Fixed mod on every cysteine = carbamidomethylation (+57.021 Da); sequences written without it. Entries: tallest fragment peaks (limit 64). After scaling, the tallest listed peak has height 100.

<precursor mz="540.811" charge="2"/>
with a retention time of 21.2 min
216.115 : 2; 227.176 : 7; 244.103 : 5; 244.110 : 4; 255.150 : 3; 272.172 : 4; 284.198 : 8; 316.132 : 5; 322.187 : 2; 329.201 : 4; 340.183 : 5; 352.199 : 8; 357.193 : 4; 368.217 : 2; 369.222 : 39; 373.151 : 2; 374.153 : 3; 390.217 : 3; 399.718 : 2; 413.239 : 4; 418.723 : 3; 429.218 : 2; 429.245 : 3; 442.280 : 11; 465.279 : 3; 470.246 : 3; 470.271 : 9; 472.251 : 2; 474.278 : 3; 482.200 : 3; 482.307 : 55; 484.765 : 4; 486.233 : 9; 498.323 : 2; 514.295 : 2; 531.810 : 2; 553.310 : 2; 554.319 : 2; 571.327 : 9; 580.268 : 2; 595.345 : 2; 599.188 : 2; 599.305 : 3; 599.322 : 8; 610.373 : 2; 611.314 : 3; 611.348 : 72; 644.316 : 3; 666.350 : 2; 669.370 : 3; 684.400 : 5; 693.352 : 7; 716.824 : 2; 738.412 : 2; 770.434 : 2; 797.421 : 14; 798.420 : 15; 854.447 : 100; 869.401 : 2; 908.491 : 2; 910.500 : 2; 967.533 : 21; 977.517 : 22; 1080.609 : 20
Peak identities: 272.172 = y2 +PR | 369.222 = y3 +P | 482.307 = y4 +L | 611.348 = y5 +E | 797.421 = y6 +W | 854.447 = y7 +G | 967.533 = y8 +L | 227.176 = b2 +LL | 284.198 = b3 +G | 470.271 = b4 +W | 599.322 = b5 +E | 255.150 = y2-NH3 | 352.199 = y3-NH3 | 465.279 = y4-NH3 | 390.217 = y6-H2O++ | 418.723 = y7-H2O++ | 442.280 = a4 | 531.810 = precursor-H2O++ | 1080.609 = precursor | 340.183 = ELP internal | 357.193 = LGW internal | 373.151 = GWE internal | 486.233 = LGWE internal
Possible identities:
- LLGWELPPR, 0.99
Modified residues: none; Elemental formula: C52H81N13O12; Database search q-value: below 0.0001; From protein: NADH-quinone oxidoreductase subunit D (nuoD, B2ULZ0); Position in protein: 109-117; Organism: Akkermansia muciniphila; Order taken from the database: P8-R9

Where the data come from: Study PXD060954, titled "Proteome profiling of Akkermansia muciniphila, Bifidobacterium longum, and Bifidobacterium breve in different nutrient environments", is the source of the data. Sample source (organism): Akkermansia muciniphila ATCC BAA-835. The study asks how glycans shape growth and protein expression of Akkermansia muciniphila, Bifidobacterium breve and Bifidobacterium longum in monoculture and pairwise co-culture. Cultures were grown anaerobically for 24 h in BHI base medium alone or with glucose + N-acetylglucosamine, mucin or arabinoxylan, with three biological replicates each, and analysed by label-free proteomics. Cell pellets lysed in 8 M urea, reduced, FASP alkylation and trypsin digestion, C18 ZipTip desalting; nanoElute C18 (25 cm Aurora) separation on a timsTOF Pro in positive DDA-PASEF mode; spectral counting (NSAF) quantification. The sample: strain: ATCC BAA-835; treatment: monoculture; medium: BHI base medium; material: cell pellet; time: 24 h. Proteins were digested with trypsin. Mass spectrometer used: timsTOF Pro.